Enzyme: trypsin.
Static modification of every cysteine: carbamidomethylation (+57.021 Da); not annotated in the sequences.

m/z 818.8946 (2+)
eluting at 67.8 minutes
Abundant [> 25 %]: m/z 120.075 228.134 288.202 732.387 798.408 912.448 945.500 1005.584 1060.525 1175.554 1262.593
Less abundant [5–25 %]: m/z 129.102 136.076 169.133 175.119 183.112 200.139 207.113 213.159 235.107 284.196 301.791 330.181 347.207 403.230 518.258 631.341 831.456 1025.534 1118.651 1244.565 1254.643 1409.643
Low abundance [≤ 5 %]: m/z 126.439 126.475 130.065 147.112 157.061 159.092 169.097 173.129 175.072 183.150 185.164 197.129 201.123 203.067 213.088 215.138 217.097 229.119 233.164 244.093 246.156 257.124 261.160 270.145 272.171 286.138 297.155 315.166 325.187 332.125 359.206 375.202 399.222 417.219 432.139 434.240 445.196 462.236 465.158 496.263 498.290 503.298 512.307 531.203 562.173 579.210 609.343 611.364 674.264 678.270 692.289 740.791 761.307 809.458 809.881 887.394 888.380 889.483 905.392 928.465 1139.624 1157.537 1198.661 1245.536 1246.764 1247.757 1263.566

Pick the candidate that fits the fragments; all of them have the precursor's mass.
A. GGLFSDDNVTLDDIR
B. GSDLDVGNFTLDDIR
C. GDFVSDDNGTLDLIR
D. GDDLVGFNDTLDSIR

The peptide is GGLFSDDNVTLDDIR (A).

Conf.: secure
Assignments:
m/z 175.119: y1
m/z 288.202: y2
m/z 403.230: y3
m/z 518.258: y4
m/z 631.341: y5
m/z 732.387: y6
m/z 831.456: y7
m/z 945.500: y8
m/z 1060.525: y9
m/z 1175.554: y10
m/z 1262.593: y11
m/z 1409.643: y12
m/z 228.134: b3
m/z 375.202: b4
m/z 462.236: b5
m/z 692.289: b7
m/z 905.392: b9
m/z 928.465: y8-NH3
m/z 1157.537: y10-H2O
m/z 1244.565: y11-H2O
m/z 887.394: b9-H2O
m/z 888.380: b9-NH3
m/z 200.139: a3
m/z 347.207: a4
m/z 434.240: a5
m/z 809.881: precursor-H2O(2+)
m/z 173.129: internal VT-CO
m/z 175.072: internal SD-CO
m/z 183.112: internal VT-H2O
m/z 197.129: internal TL-H2O
m/z 201.123: internal VT
m/z 203.067: internal SD
m/z 207.113: internal FS-CO
m/z 215.138: internal TL
m/z 217.097: internal FS-H2O
m/z 229.119: internal LD
m/z 233.164: internal LF-CO
m/z 235.107: internal FS
m/z 261.160: internal LF
m/z 297.155: internal NVT-H2O
m/z 315.166: internal NVT
m/z 432.139: internal SDDN
m/z 445.196: internal TLDD